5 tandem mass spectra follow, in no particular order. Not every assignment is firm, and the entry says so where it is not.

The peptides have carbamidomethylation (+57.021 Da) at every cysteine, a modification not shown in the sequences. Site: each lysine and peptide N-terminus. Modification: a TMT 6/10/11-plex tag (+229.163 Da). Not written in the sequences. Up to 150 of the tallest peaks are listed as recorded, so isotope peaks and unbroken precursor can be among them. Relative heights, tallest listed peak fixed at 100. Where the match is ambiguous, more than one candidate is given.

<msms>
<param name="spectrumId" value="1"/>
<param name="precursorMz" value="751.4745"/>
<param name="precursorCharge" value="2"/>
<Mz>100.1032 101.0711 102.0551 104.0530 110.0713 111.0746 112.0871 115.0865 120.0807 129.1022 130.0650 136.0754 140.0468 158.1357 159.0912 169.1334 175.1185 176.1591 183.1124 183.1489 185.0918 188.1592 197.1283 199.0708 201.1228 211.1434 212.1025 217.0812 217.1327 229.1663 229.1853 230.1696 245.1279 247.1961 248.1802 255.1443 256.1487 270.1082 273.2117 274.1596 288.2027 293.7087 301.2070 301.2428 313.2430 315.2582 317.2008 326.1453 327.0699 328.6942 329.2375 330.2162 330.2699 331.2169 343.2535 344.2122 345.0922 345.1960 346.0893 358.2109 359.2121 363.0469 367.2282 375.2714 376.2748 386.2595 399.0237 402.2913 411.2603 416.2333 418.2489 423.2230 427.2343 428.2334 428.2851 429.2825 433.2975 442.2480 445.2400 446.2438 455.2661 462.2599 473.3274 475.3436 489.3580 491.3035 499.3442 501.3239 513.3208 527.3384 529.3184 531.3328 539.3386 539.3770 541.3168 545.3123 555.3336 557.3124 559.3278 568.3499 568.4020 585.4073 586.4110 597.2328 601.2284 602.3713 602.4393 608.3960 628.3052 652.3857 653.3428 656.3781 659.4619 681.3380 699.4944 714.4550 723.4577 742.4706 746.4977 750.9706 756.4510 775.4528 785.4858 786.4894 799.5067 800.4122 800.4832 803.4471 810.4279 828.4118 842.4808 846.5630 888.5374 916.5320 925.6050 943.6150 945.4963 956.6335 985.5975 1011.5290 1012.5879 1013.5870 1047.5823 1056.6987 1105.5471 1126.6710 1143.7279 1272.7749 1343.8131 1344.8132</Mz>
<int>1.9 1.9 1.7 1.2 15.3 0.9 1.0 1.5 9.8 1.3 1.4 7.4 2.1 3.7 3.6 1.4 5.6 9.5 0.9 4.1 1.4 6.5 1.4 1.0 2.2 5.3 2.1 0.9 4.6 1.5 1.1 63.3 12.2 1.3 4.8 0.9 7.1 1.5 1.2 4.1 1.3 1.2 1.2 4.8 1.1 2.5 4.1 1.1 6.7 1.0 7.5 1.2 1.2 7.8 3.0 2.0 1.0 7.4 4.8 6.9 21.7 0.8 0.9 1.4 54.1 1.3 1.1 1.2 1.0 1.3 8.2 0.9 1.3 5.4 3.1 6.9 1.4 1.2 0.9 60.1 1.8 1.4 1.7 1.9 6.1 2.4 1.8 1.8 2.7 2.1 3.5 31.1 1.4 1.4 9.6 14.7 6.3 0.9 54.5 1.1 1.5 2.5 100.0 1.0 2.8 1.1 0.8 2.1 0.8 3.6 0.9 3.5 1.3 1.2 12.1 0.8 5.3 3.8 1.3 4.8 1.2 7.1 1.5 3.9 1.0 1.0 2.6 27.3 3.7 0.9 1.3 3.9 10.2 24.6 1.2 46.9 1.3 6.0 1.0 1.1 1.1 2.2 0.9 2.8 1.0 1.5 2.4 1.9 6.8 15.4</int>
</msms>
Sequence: not identified
Observed mass: 1500.934 Da

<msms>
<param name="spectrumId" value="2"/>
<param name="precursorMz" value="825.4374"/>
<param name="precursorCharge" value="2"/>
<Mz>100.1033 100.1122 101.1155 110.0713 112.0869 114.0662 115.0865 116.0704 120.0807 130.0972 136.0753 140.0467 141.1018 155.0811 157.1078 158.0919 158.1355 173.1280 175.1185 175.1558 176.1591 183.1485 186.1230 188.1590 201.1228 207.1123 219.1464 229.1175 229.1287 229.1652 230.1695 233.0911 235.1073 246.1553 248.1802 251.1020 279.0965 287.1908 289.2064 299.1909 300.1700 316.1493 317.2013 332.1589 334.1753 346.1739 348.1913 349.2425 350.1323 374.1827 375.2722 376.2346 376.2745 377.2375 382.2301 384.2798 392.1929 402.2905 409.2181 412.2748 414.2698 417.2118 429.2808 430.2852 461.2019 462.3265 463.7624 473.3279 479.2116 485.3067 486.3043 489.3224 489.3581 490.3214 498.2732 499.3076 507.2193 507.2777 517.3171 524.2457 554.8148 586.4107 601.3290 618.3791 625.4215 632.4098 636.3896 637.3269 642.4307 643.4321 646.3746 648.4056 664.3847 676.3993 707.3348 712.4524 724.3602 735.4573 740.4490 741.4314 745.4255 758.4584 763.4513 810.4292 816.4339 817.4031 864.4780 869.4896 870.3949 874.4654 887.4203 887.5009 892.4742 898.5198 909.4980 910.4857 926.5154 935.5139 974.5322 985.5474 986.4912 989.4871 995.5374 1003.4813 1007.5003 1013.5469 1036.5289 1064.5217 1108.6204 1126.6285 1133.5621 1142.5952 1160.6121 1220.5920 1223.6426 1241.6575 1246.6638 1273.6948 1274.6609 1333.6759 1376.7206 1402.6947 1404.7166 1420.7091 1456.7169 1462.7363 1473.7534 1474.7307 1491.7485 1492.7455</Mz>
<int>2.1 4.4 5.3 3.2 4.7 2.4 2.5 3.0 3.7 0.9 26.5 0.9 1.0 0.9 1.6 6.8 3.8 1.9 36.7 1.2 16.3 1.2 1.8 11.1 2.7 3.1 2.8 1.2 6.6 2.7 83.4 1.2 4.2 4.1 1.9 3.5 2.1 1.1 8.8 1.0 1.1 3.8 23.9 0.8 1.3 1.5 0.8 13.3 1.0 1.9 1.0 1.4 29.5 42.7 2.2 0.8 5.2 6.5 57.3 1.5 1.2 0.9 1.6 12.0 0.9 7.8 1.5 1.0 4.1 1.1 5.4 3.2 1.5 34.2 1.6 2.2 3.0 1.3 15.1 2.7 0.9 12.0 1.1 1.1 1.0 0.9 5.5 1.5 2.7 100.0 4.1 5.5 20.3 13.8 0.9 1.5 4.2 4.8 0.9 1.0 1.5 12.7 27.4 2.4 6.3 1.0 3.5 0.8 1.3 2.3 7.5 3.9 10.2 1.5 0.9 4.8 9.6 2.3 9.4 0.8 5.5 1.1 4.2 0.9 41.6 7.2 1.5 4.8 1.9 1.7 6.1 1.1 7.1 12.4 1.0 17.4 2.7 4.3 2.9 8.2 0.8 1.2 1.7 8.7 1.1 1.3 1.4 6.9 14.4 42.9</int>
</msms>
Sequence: no reliable match
Observed mass: 1648.860 Da

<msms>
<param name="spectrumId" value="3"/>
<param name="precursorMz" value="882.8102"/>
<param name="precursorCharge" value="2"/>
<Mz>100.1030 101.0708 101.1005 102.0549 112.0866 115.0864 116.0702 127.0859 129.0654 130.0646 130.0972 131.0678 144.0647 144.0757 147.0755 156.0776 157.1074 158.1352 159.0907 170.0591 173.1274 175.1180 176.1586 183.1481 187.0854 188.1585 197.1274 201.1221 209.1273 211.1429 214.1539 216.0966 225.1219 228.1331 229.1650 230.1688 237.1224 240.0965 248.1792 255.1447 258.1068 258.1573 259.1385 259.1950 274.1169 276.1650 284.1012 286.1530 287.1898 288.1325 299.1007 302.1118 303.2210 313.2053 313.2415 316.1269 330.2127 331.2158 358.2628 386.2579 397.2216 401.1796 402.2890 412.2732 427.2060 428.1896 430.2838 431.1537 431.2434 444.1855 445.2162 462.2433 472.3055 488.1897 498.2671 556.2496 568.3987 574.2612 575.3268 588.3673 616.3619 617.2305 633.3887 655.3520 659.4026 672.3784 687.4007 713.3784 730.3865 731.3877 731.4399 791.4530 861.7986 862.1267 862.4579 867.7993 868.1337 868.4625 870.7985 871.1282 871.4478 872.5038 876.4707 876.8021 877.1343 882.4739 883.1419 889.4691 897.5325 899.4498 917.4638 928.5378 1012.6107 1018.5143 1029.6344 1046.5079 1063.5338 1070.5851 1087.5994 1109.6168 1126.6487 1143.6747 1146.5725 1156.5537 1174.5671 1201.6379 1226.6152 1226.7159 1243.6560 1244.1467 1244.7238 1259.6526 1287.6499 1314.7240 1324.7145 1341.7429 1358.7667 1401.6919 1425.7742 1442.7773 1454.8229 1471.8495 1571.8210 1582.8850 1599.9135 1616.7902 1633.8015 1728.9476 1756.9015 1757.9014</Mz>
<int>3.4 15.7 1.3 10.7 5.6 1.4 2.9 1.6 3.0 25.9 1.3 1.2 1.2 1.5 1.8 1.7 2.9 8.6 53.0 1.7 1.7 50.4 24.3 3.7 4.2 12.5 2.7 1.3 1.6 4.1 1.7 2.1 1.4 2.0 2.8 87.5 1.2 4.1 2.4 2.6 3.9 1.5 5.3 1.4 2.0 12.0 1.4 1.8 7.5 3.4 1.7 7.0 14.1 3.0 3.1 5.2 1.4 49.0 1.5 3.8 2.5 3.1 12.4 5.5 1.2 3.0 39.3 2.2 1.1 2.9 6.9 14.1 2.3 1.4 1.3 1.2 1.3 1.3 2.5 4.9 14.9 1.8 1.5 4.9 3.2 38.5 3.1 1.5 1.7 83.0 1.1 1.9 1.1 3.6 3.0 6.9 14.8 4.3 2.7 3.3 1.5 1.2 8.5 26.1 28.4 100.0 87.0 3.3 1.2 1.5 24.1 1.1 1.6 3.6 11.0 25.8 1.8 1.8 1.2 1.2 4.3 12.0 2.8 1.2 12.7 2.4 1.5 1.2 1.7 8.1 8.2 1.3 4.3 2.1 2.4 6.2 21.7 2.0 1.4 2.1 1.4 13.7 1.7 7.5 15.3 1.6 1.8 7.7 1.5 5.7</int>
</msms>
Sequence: no confident match
Observed mass: 1763.606 Da

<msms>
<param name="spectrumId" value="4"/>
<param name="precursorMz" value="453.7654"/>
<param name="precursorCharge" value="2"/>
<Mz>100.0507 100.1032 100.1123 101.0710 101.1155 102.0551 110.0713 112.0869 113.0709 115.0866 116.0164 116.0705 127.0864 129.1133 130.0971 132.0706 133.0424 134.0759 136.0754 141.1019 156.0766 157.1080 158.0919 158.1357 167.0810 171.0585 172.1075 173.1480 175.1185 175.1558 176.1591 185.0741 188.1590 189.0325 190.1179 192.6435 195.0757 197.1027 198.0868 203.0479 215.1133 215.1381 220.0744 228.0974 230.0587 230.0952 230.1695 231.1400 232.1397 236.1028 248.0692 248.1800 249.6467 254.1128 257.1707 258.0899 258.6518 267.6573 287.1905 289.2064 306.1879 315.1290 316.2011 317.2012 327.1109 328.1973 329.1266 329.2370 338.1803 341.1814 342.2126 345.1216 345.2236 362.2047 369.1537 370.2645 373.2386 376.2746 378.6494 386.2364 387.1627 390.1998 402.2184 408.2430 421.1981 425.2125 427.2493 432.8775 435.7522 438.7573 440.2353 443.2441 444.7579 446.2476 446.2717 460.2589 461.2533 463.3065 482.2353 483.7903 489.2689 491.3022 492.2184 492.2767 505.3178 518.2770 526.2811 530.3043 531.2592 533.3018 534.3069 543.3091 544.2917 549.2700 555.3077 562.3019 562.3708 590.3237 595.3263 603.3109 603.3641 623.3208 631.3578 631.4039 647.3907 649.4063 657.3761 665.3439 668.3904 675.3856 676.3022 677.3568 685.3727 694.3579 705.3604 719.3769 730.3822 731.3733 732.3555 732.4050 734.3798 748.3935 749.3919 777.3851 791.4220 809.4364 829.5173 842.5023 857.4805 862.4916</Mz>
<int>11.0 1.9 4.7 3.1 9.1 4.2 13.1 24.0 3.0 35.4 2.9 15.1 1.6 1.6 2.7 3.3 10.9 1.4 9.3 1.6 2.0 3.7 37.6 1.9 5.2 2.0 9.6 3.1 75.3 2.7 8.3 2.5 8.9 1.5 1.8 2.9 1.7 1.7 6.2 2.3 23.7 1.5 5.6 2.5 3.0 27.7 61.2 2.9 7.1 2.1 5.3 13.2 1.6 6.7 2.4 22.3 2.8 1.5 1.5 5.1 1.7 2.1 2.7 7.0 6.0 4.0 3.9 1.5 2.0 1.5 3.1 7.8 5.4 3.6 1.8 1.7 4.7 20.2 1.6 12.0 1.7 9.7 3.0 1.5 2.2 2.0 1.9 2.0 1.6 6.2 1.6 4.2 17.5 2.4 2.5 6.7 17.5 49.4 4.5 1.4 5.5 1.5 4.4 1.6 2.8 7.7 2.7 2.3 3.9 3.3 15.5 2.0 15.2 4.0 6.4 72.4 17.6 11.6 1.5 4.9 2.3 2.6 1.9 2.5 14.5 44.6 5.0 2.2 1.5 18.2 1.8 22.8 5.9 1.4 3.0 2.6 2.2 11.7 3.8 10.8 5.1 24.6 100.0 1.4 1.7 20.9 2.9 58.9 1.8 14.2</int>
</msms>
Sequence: SGSTIGR - 95%
Modified residues: only the fixed ones; Matched intensity: 34%; Cleavages seen: 6 of 6; Protein: Uncharacterized protein (NEMVEDRAFT_v1g20232, A7S157); Observed mass: 905.516 Da
Ion assignments: 112.0869 is R-NH3 immonium, 129.1133 is R immonium, 157.1080 is y1-H2O, 158.0919 is y1-NH3, 175.1185 is y1, 215.1133 is y2-NH3, 230.1695 is cleaved tag, 232.1397 is y2, 289.2064 is a1, 317.2012 is b1, 328.1973 is y3-NH3, 345.2236 is y3, 443.2441 is b3-H2O, 444.7579 is prec-H2O^2+, 446.2717 is y4, 461.2533 is b3, 533.3018 is y5, 534.3069 is a4, 544.2917 is b4-H2O, 562.3019 is b4, 590.3237 is y6, 647.3907 is a5, 657.3761 is b5-H2O, 675.3856 is b5, 732.4050 is b6

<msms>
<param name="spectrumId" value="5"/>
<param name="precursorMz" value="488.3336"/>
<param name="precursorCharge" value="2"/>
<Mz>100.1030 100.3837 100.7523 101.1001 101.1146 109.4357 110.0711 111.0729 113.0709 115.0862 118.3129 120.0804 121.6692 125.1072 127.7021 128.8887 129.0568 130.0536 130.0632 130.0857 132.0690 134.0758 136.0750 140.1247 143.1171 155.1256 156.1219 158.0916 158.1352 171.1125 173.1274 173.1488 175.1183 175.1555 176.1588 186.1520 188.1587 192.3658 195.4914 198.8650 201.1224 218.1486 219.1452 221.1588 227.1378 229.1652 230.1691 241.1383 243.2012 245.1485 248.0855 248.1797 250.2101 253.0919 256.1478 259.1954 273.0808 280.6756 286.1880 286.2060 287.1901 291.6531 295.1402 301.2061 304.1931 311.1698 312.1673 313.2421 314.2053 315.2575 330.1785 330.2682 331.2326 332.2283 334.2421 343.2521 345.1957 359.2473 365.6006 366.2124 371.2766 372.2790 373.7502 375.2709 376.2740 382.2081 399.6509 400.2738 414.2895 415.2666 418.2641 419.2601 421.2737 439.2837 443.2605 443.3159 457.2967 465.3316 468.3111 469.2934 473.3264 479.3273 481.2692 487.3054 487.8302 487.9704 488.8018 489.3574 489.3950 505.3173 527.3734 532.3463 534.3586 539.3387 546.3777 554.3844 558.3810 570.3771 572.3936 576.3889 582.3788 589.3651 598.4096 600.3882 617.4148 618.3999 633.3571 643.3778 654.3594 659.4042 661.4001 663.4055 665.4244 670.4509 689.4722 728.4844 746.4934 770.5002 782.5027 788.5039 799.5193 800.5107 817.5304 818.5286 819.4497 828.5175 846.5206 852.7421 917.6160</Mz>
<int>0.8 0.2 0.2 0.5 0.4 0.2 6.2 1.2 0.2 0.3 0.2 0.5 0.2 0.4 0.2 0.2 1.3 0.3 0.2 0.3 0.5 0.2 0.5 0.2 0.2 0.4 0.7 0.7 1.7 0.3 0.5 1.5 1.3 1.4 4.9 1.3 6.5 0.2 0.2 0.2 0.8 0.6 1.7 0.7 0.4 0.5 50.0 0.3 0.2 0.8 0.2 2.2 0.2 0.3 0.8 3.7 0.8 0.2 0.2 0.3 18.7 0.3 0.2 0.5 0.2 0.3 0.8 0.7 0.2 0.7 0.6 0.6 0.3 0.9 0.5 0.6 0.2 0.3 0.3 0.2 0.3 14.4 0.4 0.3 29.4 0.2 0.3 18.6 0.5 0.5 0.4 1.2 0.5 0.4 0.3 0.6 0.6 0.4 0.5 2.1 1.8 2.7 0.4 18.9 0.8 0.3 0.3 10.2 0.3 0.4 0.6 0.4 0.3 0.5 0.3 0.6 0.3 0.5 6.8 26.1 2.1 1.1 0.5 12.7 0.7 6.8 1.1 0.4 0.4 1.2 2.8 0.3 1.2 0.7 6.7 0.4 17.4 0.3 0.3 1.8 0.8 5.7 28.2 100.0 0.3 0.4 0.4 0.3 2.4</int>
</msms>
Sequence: no peptide assigned
Observed mass: 974.653 Da

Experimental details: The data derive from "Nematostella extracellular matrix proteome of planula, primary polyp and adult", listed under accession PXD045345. Species of origin: Nematostella vectensis. Digestion: trypsin. Note that the instrument was Q Exactive.